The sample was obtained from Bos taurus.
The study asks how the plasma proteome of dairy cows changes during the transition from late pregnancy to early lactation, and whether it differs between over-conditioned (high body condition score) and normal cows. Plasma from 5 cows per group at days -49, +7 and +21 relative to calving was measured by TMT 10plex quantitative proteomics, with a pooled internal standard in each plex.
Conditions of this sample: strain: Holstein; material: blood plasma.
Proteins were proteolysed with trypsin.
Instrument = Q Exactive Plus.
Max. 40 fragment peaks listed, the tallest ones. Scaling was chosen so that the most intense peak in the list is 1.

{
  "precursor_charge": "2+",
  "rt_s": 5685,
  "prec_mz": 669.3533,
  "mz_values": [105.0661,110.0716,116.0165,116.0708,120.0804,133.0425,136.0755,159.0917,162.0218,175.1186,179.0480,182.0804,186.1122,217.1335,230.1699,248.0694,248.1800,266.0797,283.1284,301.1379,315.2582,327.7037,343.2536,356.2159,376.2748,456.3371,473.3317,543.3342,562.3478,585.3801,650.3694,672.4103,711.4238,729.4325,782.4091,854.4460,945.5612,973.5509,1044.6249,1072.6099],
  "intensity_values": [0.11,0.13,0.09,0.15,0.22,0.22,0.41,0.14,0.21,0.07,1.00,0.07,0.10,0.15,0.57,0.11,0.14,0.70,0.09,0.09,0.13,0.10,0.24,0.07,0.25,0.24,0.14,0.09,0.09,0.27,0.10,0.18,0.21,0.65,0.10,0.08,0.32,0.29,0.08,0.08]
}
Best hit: (+229.16)-ILESGPFVSC(+57.02) (confident, 99%)
PTMs: a TMT 6/10/11-plex tag on the N-terminus and carbamidomethylation on C10
Source protein: Serotransferrin (TF, Q29443)
Organism: Bos taurus
Termini: one end was not made by the enzyme
Fragment matches:
imm. F 120.08
imm. C(cam) 133.04
y1 179.05
tag ion 230.17
y2-18 248.07
y2 266.08
a1 315.26
b1 343.25
b2 456.34
b3 585.38
b4 672.41
b5-18 711.42
b5 729.43
a7 945.56
b7 973.55